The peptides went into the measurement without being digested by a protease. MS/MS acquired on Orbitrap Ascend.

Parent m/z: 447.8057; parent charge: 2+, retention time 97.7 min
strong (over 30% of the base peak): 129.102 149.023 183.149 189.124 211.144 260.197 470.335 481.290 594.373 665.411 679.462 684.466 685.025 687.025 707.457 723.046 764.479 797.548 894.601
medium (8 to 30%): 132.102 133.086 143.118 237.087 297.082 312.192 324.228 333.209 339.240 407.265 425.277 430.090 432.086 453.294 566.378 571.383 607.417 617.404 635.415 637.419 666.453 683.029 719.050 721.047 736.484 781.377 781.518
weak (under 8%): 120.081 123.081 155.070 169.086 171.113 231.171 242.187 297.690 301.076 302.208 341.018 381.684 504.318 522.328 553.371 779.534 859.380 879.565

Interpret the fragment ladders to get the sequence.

Taking the precursor at m/z 447.8057 with its charge of 2+, we get a neutral mass of 893.597 Da.

With water plus a proton (19.018) as the starting point, the y ladder from the C-terminus reads:
y1 132.102: +113.084 = L/I
y2 260.197: +128.095 = K
y4 470.335: +210.138 = a gap consistent with L/I + P
y5 571.383: +101.048 = T
y6 684.466: +113.083 = L/I
y7 797.548: +113.082 = L/I
The last y ion falls 97.06 short of MH+, which corresponds to P

From a start of one proton (1.007), the b ions read from the N-terminal end:
b2 211.144: +210.137 = a gap consistent with L/I + P
b3 324.228: +113.084 = L/I
b4 425.277: +101.049 = T
b5 522.328: +97.051 = P
b6 635.415: +113.087 = L/I
From the last b ion to the whole peptide (MH+ - H2O): 241.18 = a gap consistent with K + L/I

This spectrum was matched to PLLTPLKL, which has a computed mass of 893.595 Da. The masses do not tell L from I, so that choice is not read from the ladders.

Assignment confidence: 0.99
Ions assigned:
132.10: y1
260.20: y2
470.34: y4
571.38: y5
684.47: y6
797.55: y7
211.14: b2
324.23: b3
425.28: b4
522.33: b5
635.42: b6
242.19: y2-18
553.37: y5-18
666.45: y6-18
779.53: y7-18
407.27: b4-18
504.32: b5-18
617.40: b6-18
183.15: a2
607.42: a6
894.60: precursor
312.19: internal LTP
339.24: internal PLK